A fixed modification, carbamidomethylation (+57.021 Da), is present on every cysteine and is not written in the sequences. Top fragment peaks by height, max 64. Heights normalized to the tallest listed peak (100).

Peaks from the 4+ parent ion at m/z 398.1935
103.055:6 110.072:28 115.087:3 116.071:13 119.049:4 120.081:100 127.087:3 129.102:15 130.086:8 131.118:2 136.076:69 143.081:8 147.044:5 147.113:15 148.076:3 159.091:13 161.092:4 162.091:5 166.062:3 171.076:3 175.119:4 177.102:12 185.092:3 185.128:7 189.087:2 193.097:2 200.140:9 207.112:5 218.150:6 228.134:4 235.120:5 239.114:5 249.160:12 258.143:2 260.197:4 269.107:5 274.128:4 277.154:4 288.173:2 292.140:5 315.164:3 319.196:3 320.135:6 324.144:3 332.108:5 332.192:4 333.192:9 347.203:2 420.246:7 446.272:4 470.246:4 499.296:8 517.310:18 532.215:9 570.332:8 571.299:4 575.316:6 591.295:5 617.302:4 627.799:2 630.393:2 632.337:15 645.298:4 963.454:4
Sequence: FSTGPHTQYTHWK (99%)
Precursor error: +1.6 ppm
Bonds covered: 6 of 12
Protein: Protein arginine N-methyltransferase 1 (prm-1, Q7SD47)
Protein's organism: Neurospora crassa
Order taken from the database: F1-T3, G4-H6, T7-Y9
Assignments:
- 110.07: imm. H
- 120.08: imm. F
- 129.10: y1-18
- 130.09: y1-17
- 136.08: imm. Y
- 147.11: y1
- 159.09: imm. W
- 161.09: internal ST-28
- 171.08: internal ST-18
- 189.09: internal ST
- 207.11: a2
- 235.12: internal PH
- 239.11: internal HT
- 292.14: internal GPH
- 324.14: internal HW
- 333.19: y2
- 470.25: y3
- 571.30: y4
- 627.80: y10(2+)
- 963.45: y7

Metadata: The sample was obtained from Neurospora crassa. Recorded for this sample: strain: FGSC 2489; genotype: wild type; medium: Vogel's salts, pre-grown on 2% sucrose; treatment: glucomannodextrins; dose: 2 mM; time: 2 minute. Protease for the digest: trypsin. The mass spectrometer was Q Exactive.